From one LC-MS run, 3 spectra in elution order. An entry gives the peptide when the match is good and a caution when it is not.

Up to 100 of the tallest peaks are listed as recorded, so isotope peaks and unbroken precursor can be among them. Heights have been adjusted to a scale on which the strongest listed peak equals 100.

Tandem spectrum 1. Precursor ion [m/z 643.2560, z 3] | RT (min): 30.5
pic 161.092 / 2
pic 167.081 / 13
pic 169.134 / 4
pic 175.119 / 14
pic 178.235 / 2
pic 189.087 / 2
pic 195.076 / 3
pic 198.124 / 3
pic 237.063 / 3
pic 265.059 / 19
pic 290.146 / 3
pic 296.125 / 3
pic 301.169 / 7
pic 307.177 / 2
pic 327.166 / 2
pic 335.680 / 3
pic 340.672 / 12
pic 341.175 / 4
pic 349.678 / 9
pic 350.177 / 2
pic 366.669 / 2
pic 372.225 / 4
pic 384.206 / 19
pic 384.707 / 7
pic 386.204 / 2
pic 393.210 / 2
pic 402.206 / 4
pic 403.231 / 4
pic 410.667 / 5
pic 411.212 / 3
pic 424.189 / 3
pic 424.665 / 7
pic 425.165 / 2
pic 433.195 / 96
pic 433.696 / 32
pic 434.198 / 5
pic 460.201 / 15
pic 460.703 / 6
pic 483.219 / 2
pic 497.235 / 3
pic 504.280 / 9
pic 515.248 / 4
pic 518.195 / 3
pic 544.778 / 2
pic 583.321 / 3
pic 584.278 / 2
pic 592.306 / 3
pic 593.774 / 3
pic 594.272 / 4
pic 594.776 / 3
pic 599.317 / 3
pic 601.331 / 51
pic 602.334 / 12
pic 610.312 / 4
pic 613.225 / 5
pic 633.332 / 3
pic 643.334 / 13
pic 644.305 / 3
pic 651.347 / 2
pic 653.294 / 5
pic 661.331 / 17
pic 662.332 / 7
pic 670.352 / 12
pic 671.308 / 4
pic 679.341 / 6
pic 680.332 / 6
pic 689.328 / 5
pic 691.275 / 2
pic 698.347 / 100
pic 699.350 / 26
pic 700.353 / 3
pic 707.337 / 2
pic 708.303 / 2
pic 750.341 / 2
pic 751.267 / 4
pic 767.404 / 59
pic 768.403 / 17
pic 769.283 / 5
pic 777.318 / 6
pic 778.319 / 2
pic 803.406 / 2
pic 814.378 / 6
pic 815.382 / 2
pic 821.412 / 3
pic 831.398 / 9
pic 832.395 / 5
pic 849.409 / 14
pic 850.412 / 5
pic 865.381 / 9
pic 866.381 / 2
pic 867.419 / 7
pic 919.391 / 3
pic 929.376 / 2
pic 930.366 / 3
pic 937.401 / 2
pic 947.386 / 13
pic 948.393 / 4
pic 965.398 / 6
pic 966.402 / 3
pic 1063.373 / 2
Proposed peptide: TSS[+79.9663]KESS[+79.9663]PVPS[+79.9663]PTLDR, toss-up; else TSS[+79.9663]KES[+79.9663]SPVPS[+79.9663]PTLDR, long shot; else T[+79.9663]SSKESS[+79.9663]PVPS[+79.9663]PTLDR, long shot; else TS[+79.9663]SKESS[+79.9663]PVPS[+79.9663]PTLDR, long shot
Positional isomers that this scan does not fully resolve.
Peak labels (first sequence): y1 +R = 175.119, y2 +D = 290.146, y3 +L = 403.231, y4 +T = 504.280, y5 +P = 601.331, y5 2+ = 301.169, y7 +PS[+79.9663] = 865.381, y7 2+ = 433.195, b2 +TS = 189.087, b5 +S[+79.9663]KE = 613.225, b9 = 1063.373, y5-H2O = 583.321, y6-H3PO4 = 670.352, y6-H3PO4 2+ = 335.680, y7-H3PO4 = 767.404, y7-H3PO4 2+ = 384.206, y7-H2O 2+ = 424.189, b4-H3PO4 = 386.204, b5-H3PO4 = 515.248, b7-H3PO4 = 769.283, b9-H3PO4 = 965.398, a2 = 161.092, internal-S[+79.9663]P-CO = 237.063, internal-S[+79.9663]P = 265.059, internal-PS[+79.9663]PTLD = 691.275, y7-H3PO4 2+ iso1 = 384.707, y7 2+ iso1 = 433.696, y7 2+ iso2 = 434.198, y5 iso1 = 602.334, y7-H3PO4 iso1 = 768.403, y7 iso1 = 866.381, b9-H3PO4 iso1 = 966.402

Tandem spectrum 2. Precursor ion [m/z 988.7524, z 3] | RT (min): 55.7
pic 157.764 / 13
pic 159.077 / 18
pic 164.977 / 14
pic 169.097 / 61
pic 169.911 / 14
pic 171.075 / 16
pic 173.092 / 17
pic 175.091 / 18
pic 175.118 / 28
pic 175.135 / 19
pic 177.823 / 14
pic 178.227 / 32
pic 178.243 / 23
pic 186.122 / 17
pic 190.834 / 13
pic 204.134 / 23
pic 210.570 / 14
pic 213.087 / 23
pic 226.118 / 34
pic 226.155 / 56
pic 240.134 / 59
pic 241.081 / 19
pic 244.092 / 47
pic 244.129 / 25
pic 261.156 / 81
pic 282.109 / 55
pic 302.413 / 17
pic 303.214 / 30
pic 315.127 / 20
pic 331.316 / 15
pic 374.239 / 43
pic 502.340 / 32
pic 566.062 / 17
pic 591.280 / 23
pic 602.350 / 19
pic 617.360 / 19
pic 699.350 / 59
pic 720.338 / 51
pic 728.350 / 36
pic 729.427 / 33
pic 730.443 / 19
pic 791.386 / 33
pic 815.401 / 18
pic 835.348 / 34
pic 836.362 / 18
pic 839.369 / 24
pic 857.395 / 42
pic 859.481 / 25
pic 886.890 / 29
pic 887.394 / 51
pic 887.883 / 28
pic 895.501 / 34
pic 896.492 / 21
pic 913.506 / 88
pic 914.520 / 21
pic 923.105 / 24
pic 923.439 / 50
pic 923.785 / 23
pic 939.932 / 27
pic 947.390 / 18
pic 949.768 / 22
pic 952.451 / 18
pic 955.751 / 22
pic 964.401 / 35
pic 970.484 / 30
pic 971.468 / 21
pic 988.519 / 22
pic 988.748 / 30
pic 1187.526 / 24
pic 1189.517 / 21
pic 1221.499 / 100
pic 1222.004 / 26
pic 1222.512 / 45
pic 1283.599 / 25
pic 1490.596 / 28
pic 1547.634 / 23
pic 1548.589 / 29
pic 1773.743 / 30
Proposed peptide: GDAAGDKLELS[+79.9663]EDSPN[+0.9840]S[+79.9663]EQELDKIGGK at M+1, likely; else GDAAGDKLELS[+79.9663]EDSPNS[+79.9663]EQ[+0.9840]ELDKIGGK at M+1, long shot
Peak labels (first sequence): y2 +GK = 204.134, y3 +G = 261.156, y4 +I = 374.239, y5 +K = 502.340, y6 +D = 617.360, y7 +L = 730.443, y8 +E = 859.481, y11 +S[+79.9663]EQ = 1283.599, b3 +GDA = 244.092, b4 +A = 315.127, b8 = 728.350, b9 +E = 857.395, b10 +L = 970.484, y2-H2O = 186.122, y3-NH3 = 244.129, y13-H3PO4 2+ = 699.350, b15-H2O = 1547.634, b15-NH3 = 1548.589, prec-H3PO4 3+ = 955.751

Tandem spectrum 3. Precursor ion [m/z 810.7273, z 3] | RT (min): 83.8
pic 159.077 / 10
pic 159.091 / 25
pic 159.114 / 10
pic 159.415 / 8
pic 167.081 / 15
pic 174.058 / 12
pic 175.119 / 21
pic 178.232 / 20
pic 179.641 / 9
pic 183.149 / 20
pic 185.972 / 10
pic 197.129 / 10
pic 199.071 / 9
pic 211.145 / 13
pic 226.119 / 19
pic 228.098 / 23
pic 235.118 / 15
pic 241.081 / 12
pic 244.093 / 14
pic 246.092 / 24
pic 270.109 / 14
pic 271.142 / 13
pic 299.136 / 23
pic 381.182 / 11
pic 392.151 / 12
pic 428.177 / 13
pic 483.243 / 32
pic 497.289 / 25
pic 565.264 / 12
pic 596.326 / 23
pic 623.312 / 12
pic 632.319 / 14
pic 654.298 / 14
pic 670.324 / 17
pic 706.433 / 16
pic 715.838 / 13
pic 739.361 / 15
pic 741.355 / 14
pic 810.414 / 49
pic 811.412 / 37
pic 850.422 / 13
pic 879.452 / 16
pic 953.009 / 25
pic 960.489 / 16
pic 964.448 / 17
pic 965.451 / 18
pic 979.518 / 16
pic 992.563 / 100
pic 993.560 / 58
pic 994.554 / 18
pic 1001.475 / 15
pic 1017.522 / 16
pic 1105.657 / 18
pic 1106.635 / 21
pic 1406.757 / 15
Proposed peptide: SAS[+79.9663]AEAANEIHYIPSVLIGGHGR at M+1, likely; else SASAEAANEIHY[+79.9663]IPSVLIGGHGR at M+1, long shot
Positional isomers that this scan does not fully resolve.
Peak labels (first sequence): y1 +R = 175.119, y5 = 483.243, y6 +I = 596.326, y10 = 992.563, y11 +I = 1105.657, b2 +SA = 159.077, b3-H3PO4 = 228.098, b4-H3PO4 = 299.136, b5-H3PO4 = 428.177, b13-H3PO4 2+ = 670.324, b18-NH3 2+ = 965.451, y10 iso1 = 993.560

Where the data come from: Material from Mus musculus was analysed. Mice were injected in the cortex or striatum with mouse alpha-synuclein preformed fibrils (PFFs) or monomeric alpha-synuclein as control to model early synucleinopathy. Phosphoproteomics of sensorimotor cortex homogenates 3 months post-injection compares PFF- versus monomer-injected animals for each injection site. Sample details: strain: C57; material: sensorimotor cortex homogenate; treatment: monomeric alpha-synuclein (control); time: 3 months post-injection; extract: phosphopeptide enrichment (PolyMAC). Proteolytic enzyme: trypsin. MS/MS on Orbitrap Fusion Lumos, fragmentation by HCD.